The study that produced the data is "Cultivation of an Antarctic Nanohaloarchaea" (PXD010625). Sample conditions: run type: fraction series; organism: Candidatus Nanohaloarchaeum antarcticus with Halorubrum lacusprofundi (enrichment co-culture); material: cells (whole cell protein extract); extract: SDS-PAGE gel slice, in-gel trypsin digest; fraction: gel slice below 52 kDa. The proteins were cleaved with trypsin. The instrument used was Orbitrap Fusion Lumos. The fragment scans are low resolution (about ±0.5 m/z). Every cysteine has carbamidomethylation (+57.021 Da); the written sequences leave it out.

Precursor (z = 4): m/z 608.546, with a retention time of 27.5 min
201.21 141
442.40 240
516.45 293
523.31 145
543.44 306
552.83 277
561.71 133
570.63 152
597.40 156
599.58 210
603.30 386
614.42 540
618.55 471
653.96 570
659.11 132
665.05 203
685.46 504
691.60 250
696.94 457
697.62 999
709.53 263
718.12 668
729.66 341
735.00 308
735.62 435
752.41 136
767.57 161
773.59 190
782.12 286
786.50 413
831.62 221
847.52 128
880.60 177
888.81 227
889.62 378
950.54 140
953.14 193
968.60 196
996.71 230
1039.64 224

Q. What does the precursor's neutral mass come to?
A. With 1.00728 as the proton mass, (m/z − 1.00728) × 4 = 2430.155 Da.

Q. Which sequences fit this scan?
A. EVNPSKDVQQAMEQQTSAERR - 0.99

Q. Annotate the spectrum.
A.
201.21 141 a2
442.40 240 y3-H2O
516.45 293 unknown
523.31 145 unknown
543.44 306 unknown
552.83 277 y9++
561.71 133 unknown
570.63 152 unknown
597.40 156 unknown
599.58 210 unknown
603.30 386 unknown
614.42 540 unknown
618.55 471 y10++ or y5
653.96 570 y11++
659.11 132 unknown
665.05 203 unknown
685.46 504 unknown
691.60 250 unknown
696.94 457 unknown
697.62 999 unknown
709.53 263 unknown
718.12 668 y12++
729.66 341 unknown
735.00 308 y19+++
735.62 435 unknown
752.41 136 b7-H2O
767.57 161 unknown
773.59 190 unknown
782.12 286 y13++
786.50 413 unknown
831.62 221 y14++
847.52 128 y7
880.60 177 unknown
888.81 227 y15++
889.62 378 unknown
950.54 140 unknown
953.14 193 y16++
968.60 196 unknown
996.71 230 y17++
1039.64 224 unknown

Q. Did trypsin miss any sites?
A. Uncut after K6 and R20; total 2.